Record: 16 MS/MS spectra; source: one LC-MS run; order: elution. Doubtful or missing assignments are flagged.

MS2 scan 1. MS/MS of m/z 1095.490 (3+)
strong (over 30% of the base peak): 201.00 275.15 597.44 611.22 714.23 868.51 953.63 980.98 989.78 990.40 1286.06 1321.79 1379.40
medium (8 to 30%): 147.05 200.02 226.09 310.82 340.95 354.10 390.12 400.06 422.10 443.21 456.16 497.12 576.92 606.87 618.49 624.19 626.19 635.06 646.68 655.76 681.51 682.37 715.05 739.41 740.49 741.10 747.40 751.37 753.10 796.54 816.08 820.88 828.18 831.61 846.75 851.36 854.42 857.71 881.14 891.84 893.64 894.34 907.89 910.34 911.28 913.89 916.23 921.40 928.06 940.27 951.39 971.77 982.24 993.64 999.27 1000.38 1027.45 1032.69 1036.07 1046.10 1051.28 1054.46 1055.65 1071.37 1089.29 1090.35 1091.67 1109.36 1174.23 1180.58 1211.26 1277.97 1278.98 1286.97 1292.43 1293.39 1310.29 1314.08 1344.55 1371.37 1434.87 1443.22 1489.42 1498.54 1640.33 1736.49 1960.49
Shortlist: unknown

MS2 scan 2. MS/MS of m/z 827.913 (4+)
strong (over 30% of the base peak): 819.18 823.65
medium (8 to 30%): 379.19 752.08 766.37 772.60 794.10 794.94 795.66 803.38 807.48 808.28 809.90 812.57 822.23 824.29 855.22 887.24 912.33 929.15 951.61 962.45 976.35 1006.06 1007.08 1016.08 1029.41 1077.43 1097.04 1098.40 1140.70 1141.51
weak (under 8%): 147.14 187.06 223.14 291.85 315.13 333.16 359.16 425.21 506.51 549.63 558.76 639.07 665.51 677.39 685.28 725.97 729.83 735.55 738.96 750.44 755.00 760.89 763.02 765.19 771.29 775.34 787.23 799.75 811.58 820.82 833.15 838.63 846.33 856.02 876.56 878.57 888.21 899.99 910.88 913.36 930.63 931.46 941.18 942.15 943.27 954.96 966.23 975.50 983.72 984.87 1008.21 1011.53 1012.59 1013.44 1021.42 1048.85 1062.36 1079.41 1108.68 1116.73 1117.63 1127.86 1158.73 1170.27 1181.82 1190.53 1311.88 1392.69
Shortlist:
  ETGHTGVTFVSYQEGKPIYHTNIVM[Oxidation]GIGEK - 99%
Peak annotations: y1 at 147.14, y3-H2O at 315.13, y3 at 333.16, b4 at 425.21, y21+++ at 794.10, precursor-H2O++++ at 823.65, y16++ or b24+++ at 887.24, b9-H2O at 912.33, b9-H2O iso1 at 913.36, y17++ at 951.61, y26+++ at 962.45, y9 at 976.35, b10-H2O at 1011.53, b10-H2O iso1 at 1012.59, b10 at 1029.41, y10 at 1077.43, y19++ at 1097.04, b11-H2O at 1098.40, y20++ at 1140.70

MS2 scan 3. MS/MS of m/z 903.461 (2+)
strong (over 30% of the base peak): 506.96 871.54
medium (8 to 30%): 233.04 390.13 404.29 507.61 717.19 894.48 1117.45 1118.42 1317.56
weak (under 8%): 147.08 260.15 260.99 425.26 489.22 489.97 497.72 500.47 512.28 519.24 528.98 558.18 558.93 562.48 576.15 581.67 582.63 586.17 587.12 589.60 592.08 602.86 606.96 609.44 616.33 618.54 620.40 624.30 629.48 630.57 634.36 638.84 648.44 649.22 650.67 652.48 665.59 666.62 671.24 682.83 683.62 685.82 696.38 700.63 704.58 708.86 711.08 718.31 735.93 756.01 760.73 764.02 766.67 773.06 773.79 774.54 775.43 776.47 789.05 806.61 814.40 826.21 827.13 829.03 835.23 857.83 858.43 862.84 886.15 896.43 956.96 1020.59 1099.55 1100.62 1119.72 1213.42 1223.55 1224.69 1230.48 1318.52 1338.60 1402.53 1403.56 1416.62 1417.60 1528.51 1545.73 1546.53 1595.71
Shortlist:
  M[Oxidation]IEVSIPVRMDDGSLK - 99%
Peak annotations: y1 at 147.08, a2 at 233.04, y2 at 260.15, b2 at 260.99, b3 at 390.13, y4 at 404.29, b4 at 489.22, y5 at 519.24, b5-H2O at 558.18, b5 at 576.15, b6-H2O at 671.24, precursor-H2O++ at 894.48, y10 at 1117.45, y10 iso1 at 1118.42, y11 at 1230.48, y12 at 1317.56, y12 iso1 at 1318.52, b12 at 1402.53, b12 iso1 at 1403.56, y13 at 1416.62, y13 iso1 at 1417.60, y14 at 1545.73, b14 at 1546.53

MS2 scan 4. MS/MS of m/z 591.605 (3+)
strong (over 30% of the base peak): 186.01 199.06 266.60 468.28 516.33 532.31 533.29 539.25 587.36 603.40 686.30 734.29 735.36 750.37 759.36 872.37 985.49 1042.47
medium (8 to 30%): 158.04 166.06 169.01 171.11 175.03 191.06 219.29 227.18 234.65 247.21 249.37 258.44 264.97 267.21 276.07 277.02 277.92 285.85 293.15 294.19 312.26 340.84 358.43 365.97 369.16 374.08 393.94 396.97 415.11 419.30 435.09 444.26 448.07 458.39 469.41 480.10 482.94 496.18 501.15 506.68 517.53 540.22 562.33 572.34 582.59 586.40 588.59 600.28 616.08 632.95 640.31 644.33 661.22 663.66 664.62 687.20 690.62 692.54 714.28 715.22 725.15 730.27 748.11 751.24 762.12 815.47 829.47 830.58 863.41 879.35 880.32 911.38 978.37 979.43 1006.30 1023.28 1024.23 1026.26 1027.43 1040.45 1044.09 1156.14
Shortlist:
  NAEGEVMYEFAPIM[Oxidation]R - 95%
Peak annotations: a2 or y1-NH3 at 158.04, b2-NH3 at 169.01, y1 at 175.03, b2 at 186.01, y4++ at 266.60, b5 at 501.15, y4 at 532.31, y4 iso1 at 533.29, y9++ at 587.36, b6 at 600.28, y5 at 603.40, y6 at 750.37, y6 iso1 at 751.24, y7 at 879.35, b9 at 1023.28, y8 at 1042.47

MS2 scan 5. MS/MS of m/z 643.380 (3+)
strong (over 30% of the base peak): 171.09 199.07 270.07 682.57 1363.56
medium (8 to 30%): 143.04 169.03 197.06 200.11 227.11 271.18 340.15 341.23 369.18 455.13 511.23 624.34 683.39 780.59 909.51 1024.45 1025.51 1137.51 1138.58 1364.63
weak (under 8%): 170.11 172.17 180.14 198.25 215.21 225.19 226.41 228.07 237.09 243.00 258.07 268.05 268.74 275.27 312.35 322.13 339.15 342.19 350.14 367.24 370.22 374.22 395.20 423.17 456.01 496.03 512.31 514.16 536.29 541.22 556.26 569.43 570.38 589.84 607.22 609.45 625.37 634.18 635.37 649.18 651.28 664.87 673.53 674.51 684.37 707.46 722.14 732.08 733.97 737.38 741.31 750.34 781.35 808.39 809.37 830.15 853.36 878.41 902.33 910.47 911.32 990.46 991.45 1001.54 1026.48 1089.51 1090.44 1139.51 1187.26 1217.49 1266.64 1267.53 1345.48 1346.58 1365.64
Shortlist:
  VVAVPVPEIDTAIIHVQK - 99%
Peak annotations: a2 at 171.09, b2 at 199.07, y2-NH3 at 258.07, b3 at 270.07, a4 at 341.23, b4 at 369.18, y3 at 374.22, y8++ or y12+++ at 455.13, y4 at 511.23, y4 iso1 at 512.31, y10++ at 569.43, y5 at 624.34, y5 iso1 at 625.37, y12++ at 682.57, y13++ at 732.08, y6 at 737.38, y14++ at 780.59, y7 at 808.39, y15++ at 830.15, y8 at 909.51, y8 iso1 at 910.47, y9 at 1024.45, y9 iso1 at 1025.51, y10 at 1137.51, y10 iso1 at 1138.58, y11 at 1266.64, y11 iso1 at 1267.53, y12 at 1363.56, y12 iso1 at 1364.63

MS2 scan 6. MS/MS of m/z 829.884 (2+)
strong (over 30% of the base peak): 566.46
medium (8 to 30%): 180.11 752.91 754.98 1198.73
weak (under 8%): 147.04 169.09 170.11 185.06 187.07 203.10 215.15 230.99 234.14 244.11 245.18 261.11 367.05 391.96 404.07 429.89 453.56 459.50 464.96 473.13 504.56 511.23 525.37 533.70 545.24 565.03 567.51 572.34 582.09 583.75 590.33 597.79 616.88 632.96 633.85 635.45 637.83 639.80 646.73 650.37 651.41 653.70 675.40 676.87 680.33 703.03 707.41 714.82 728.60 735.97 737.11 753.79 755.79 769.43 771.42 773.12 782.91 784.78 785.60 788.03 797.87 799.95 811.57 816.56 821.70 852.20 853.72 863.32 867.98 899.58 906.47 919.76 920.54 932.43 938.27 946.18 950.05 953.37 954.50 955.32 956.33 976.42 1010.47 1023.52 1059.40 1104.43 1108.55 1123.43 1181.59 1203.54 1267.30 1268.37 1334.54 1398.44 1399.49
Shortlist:
  LM[Oxidation]MGSGLTDM[Oxidation]WGISK - 85%
Peak annotations: y1 at 147.04, y2 at 234.14, b2 at 261.11, y4 at 404.07, a6 at 565.03, y5-H2O at 572.34, y6 at 737.11, y7 at 852.20, y8 at 953.37, y8 iso1 at 954.50, y10 at 1123.43, y13 at 1398.44, y13 iso1 at 1399.49

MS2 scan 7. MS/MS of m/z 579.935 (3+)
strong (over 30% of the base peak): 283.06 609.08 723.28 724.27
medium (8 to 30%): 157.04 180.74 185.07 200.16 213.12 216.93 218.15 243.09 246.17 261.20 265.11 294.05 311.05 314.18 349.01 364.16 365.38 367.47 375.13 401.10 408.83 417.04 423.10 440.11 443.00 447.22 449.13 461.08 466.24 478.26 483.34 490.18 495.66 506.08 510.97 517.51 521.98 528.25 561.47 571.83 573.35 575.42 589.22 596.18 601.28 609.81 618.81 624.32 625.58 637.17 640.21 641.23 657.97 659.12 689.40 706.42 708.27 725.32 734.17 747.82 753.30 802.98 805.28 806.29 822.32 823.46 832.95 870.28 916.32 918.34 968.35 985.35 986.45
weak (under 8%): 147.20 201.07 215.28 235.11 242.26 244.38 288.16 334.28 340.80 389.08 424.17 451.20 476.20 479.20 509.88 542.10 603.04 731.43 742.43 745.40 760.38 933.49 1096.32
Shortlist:
  FYEAIEYVNMEMAK - 99%
Peak annotations: y1 at 147.20, y2 at 218.15, a2 at 283.06, b2 at 311.05, y3 at 349.01, b3 at 440.11, y4 at 478.26, y5 at 609.08, b5 at 624.32, y6 at 723.28, y6 iso1 at 724.27, b6 at 753.30, y7 at 822.32, y7 iso1 at 823.46, b7 at 916.32, y8 at 985.35, y8 iso1 at 986.45

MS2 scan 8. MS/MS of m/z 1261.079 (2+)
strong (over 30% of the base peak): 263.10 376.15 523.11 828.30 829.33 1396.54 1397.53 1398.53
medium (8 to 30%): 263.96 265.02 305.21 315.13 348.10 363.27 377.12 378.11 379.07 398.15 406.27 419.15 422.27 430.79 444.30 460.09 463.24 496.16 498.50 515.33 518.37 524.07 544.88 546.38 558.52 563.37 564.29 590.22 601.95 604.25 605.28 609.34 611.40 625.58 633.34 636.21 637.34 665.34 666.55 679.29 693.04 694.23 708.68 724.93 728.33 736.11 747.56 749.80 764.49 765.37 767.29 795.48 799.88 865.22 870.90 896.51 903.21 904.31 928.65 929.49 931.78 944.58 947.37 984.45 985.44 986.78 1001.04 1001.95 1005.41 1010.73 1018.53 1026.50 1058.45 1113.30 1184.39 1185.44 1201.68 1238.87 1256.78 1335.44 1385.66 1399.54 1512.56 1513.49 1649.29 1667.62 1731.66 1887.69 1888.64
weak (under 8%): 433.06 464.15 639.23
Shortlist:
  M[Oxidation]DLFLGVAM[Oxidation]DPDAEGVYTTGTSAK - 99%
Peak annotations: b2 at 263.10, y3 at 305.21, a3 at 348.10, b3 at 376.15, b3 iso1 at 377.12, y4 at 406.27, y5 at 463.24, y5 iso1 at 464.15, b4 at 523.11, y6 at 564.29, b5 at 636.21, y7 at 665.34, a7 at 764.49, y8 at 828.30, y10 at 984.45, y12 at 1184.39, y12 iso1 at 1185.44, y14 at 1396.54, y14 iso1 at 1397.53

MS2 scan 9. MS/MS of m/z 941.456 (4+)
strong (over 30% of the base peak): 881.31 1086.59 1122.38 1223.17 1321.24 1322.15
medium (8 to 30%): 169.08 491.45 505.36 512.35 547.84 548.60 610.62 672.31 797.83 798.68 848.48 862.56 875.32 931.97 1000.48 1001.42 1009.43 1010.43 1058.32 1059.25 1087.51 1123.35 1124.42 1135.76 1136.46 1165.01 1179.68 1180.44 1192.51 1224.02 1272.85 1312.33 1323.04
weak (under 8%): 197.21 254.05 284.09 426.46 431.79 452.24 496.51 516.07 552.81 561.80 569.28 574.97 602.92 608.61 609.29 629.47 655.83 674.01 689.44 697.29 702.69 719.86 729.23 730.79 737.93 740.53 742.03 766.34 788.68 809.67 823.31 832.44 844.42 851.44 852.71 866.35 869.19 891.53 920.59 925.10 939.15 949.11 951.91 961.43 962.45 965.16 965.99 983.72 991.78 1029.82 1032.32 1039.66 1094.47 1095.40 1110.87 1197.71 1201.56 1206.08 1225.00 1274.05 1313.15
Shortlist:
  ATVTADRM[Oxidation]FIPVSSVGDAFGLTRDYDYTYSQATK - 99%
Peak annotations: b9++ at 505.36, b11++ at 610.62, b8-H2O at 844.42, b8 at 862.56, y24+++ at 881.31, y8 at 961.43, y17++ at 1000.48, b9 at 1009.43, b9 iso1 at 1010.43, y18++ at 1058.32, y19++ at 1086.59, b10 at 1122.38, b10 iso1 at 1123.35, y20++ at 1136.46, y21++ at 1179.68, b11-H2O at 1201.56, y22++ at 1223.17, y23++ at 1272.85, y24-H2O++ at 1312.33, y24++ at 1321.24

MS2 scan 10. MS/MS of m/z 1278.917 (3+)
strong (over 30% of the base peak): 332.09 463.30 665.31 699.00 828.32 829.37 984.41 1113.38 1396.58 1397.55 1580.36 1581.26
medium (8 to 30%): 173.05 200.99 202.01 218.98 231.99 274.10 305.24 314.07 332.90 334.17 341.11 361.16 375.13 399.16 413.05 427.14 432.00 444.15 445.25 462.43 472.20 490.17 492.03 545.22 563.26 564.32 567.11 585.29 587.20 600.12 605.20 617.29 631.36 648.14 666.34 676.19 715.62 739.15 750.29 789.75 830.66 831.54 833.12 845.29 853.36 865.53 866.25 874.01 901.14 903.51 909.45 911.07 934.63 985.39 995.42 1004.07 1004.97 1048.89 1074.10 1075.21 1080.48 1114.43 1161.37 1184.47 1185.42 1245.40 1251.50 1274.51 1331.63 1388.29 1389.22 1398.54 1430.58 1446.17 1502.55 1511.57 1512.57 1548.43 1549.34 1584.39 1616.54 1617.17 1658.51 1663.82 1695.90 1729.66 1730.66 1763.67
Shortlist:
  EAMLC[Carbamidomethyl]APATDNRMDLFLGVAM[Oxidation]DPDAEGVYTTGTSAK - 95%
Peak annotations: a2 at 173.05, b2 at 200.99, y3 at 305.24, b3-H2O at 314.07, b3 at 332.09, b4-H2O at 427.14, b4 or y5-H2O at 445.25, y5 at 463.30, y6 at 564.32, b5-H2O at 587.20, b5 at 605.20, y7 at 665.31, b6 at 676.19, y14++ at 699.00, y8 at 828.32, b15++ at 845.29, y17++ at 865.53, y10 at 984.41, y10 iso1 at 985.39, b18++ at 1004.07, y11 at 1113.38, y11 iso1 at 1114.43, y12 at 1184.47, y26++ at 1388.29, y14 at 1396.58, y14 iso1 at 1397.55, y15 at 1511.57, y15 iso1 at 1512.57, y30++ at 1580.36, y16 at 1658.51, y32++ at 1695.90, y17 at 1729.66

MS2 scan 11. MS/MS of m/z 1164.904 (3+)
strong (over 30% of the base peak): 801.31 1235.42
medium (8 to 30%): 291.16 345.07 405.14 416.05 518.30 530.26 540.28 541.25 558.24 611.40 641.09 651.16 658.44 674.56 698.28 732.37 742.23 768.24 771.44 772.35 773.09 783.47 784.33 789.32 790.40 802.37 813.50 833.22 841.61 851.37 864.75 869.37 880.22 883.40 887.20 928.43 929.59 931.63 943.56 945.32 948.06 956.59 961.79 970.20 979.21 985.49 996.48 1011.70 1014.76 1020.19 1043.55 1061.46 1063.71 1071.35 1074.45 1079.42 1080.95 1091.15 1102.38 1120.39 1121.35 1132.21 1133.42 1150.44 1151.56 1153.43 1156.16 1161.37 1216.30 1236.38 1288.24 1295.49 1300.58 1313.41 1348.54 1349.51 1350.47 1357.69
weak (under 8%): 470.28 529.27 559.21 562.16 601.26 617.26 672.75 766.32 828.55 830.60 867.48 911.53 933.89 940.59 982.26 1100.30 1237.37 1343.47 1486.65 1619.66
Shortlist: no reliable match

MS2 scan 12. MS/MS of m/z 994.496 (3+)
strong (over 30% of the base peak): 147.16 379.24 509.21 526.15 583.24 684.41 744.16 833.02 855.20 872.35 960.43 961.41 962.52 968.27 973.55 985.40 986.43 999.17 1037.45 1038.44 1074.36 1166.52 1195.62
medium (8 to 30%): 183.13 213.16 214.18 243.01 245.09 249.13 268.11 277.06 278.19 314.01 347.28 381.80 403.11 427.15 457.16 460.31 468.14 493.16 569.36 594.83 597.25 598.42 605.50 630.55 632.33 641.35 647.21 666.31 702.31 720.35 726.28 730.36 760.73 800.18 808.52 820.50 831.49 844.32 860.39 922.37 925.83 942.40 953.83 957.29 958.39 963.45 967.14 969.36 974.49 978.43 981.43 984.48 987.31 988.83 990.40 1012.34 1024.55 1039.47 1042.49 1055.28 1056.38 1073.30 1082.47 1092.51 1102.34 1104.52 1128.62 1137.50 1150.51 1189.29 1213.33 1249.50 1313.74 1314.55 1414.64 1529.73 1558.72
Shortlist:
  LGANAVAM[Oxidation]QLPIGAEDTFEGM[Oxidation]IDLLTMK - 99%
Peak annotations: y1 at 147.16, a3 or b5++ at 214.18, y3 at 379.24, b5 at 427.15, b6-NH3 at 509.21, b6 at 526.15, b7 at 597.25, y6-H2O at 702.31, y6 at 720.35, b8-H2O at 726.28, b8 at 744.16, b9 at 872.35, b10 at 985.40, b10 iso1 at 986.43, y18++ at 999.17, y9 at 1037.45, y9 iso1 at 1038.44, b11 at 1082.47, y10 at 1166.52, b23++ at 1189.29, b12 at 1195.62, y24++ or y11 at 1313.74, y12 at 1414.64, y13 at 1529.73

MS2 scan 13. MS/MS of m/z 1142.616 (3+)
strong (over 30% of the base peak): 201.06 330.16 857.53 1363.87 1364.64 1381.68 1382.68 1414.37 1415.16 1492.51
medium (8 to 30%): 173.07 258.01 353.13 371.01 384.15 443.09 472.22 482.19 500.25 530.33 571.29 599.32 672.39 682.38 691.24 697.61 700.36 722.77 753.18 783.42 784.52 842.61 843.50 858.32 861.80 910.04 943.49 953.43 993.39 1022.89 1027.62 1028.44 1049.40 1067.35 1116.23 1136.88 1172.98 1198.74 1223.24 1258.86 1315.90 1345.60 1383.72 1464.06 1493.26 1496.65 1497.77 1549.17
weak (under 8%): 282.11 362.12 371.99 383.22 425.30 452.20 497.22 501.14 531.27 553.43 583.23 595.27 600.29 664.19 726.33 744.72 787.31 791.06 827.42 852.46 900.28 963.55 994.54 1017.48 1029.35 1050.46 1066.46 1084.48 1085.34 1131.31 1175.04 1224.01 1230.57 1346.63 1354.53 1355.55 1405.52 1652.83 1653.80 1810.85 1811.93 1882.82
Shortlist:
  AEELGVTPLATIVSYASAGVDPSIMGIGPVPASKK - 99%
Peak annotations: a2 at 173.07, b2 at 201.06, b3 at 330.16, y3 at 362.12, b4 at 443.09, a5 at 472.22, b5-H2O at 482.19, b5 at 500.25, b5 iso1 at 501.14, y5 at 530.33, y5 iso1 at 531.27, a6 at 571.29, b6 at 599.32, b6 iso1 at 600.29, a7 at 672.39, b7-H2O or y21+++ at 682.38, b7 at 700.36, y7 at 726.33, y8 at 783.42, y8 iso1 at 784.52, y17++ at 827.42, y29+++ at 943.49, y10 or a10 at 953.43, b10-H2O at 963.55, y21++ or b21++ at 1022.89, y11 at 1084.48, y11 iso1 at 1085.34, y23++ at 1116.23, precursor-H2O+++ at 1136.88, y24++ at 1172.98, y25++ at 1223.24, y26++ at 1258.86, y28++ at 1363.87, b14 or y14 at 1381.68, y29++ at 1414.37, y30++ at 1464.06, y31++ at 1492.51, b31++ at 1497.77, y32++ at 1549.17, y17 at 1652.83, y17 iso1 at 1653.80, y19 at 1810.85, y19 iso1 at 1811.93

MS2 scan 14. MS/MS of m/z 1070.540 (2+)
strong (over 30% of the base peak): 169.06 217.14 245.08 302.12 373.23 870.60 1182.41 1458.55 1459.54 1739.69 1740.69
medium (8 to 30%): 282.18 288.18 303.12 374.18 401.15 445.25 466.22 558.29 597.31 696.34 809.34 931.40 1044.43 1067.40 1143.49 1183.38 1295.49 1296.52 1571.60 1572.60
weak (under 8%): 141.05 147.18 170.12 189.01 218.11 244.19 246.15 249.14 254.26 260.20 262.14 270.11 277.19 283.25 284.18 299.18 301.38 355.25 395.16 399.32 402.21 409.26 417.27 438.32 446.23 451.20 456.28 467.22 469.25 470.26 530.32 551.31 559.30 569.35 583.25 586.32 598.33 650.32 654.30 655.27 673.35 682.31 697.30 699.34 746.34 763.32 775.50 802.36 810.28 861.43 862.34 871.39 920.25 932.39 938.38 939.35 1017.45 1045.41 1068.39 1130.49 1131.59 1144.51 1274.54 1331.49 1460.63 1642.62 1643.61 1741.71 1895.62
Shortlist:
  IMGVPAIYIDEELVMGFDK - 99%
Peak annotations: a2 at 217.14, b2 at 245.08, y2 at 262.14, b3 at 302.12, a4 at 373.23, b4 at 401.15, b4 iso1 at 402.21, y4 at 466.22, y4 iso1 at 467.22, a5 at 470.26, b6-H2O at 551.31, b6 at 569.35, y5 at 597.31, y5 iso1 at 598.33, a7 at 654.30, b7 at 682.31, y6 at 696.34, y6 iso1 at 697.30, y7 at 809.34, y7 iso1 at 810.28, y15++ at 870.60, y8 at 938.38, y8 iso1 at 939.35, y9 at 1067.40, y9 iso1 at 1068.39, y10 at 1182.41, y10 iso1 at 1183.38, y11 at 1295.49, y11 iso1 at 1296.52, b12 at 1331.49, y12 at 1458.55, y12 iso1 at 1459.54, y13 at 1571.60, y13 iso1 at 1572.60, y14 at 1642.62, y14 iso1 at 1643.61, y15 at 1739.69, y15 iso1 at 1740.69

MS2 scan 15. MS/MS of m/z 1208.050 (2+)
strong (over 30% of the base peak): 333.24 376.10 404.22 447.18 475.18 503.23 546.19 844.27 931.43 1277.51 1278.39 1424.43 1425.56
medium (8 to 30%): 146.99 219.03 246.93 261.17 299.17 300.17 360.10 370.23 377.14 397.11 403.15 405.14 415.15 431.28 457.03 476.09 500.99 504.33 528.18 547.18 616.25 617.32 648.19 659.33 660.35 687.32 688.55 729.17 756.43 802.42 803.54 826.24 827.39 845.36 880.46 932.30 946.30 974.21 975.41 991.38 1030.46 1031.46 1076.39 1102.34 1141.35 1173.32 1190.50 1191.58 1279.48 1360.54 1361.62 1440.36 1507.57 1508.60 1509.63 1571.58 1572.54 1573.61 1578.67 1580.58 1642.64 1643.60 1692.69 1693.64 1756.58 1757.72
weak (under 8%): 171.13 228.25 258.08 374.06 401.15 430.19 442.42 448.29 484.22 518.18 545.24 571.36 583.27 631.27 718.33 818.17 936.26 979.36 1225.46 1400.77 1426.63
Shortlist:
  DMEVALNAFM[Oxidation]SC[Carbamidomethyl]VEDALVAGEK - 99%
Peak annotations: y1 at 146.99, a2 at 219.03, b2 at 246.93, y2-H2O at 258.08, y3 at 333.24, b3 at 376.10, b3 iso1 at 377.14, y4 at 404.22, y4 iso1 at 405.14, a4 at 447.18, b4-H2O at 457.03, b4 at 475.18, y5 at 503.23, y5 iso1 at 504.33, a5 at 518.18, b5-H2O at 528.18, b5 at 546.19, b5 iso1 at 547.18, y6 at 616.25, y6 iso1 at 617.32, a6 at 631.27, b6 at 659.33, y7 at 687.32, b7-NH3 at 756.43, y8 at 802.42, y8 iso1 at 803.54, b8-H2O at 826.24, b8 at 844.27, b8 iso1 at 845.36, y9 at 931.43, y9 iso1 at 932.30, b9-NH3 at 974.21, b9 at 991.38, y10 at 1030.46, y10 iso1 at 1031.46, y11 at 1190.50, b11 at 1225.46, y12 at 1277.51, y12 iso1 at 1278.39, y13 at 1424.43, y13 iso1 at 1425.56, y14 at 1571.58, y14 iso1 at 1572.54, y15 at 1642.64, y15 iso1 at 1643.60, y16 at 1756.58, y16 iso1 at 1757.72

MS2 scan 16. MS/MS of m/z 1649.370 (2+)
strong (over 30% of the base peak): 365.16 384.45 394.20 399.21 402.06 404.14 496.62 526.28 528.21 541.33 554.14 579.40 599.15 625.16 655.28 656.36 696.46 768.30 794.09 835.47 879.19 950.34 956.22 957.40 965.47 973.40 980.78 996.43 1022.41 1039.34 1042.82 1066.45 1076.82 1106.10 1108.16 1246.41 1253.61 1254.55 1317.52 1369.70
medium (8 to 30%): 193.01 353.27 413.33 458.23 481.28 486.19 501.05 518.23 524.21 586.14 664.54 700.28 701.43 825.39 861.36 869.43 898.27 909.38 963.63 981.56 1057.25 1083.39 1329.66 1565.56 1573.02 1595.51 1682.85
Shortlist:
  AEELGVTPLATIVSYASAGVDPSIMGIGPVPASK - 90%
Peak annotations: y4 at 402.06, y5 at 501.05, b6 at 599.15, y7 at 655.28, y7 iso1 at 656.36, b7 at 700.28, y8 at 768.30, y9 at 825.39, y10 at 956.22, b10-H2O at 963.63, y13 at 1253.61, y17 at 1595.51, y18 at 1682.85

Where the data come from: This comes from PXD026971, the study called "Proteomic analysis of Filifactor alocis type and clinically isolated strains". The biological source of the sample is Filifactor alocis. The sample: material: cells; medium: fastidious anaerobe agar; time: 3 days; extract: tryptic digest (PreOmics iST). Proteins were proteolysed with trypsin. The measurements used Orbitrap Fusion as the mass spectrometer and HCD for fragmentation. Expect fragment mass errors of up to 0.5 m/z.